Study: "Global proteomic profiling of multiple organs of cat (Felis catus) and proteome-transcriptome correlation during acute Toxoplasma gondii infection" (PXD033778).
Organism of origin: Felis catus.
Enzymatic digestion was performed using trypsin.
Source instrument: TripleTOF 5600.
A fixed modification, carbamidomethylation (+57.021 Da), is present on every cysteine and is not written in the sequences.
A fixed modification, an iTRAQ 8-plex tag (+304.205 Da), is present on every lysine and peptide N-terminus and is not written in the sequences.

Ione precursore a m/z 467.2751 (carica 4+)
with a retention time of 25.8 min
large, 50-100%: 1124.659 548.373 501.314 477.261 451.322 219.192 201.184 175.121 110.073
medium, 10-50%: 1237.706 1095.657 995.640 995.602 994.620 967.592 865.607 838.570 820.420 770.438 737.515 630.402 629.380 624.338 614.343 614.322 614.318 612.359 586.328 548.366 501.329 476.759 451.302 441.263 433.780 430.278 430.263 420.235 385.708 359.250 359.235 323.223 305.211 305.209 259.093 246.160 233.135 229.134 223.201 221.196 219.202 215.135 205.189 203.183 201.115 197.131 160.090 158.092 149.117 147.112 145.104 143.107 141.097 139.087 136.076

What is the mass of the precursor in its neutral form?
With 1.00728 as the proton mass, (m/z − 1.00728) × 4 = 1865.071 Da.

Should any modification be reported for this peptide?
Modifications to report: none.

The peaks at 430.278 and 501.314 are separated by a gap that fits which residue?
Here the gap is 71.036, a match for alanine (A) with its residue mass of 71.037.

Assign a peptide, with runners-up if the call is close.
KEEELQAALAR
Match probability: 0.99

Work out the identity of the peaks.
158.092 = y1-NH3 | 175.121 = y1 | 229.134 = y2-NH3 | 246.160 = y2 | 305.211 = tag ion | 359.235 = y3 | 430.278 = y4 | 433.780 = b2++ | 501.314 = y5 | 629.380 = y6 | 737.515 = b1 | 838.570 = a2 | 967.592 = a3 | 995.602 = b3 | 1124.659 = b4 | 1237.706 = b5

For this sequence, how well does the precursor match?
The deviation from the calculated m/z of 467.2781 is -6.4 ppm.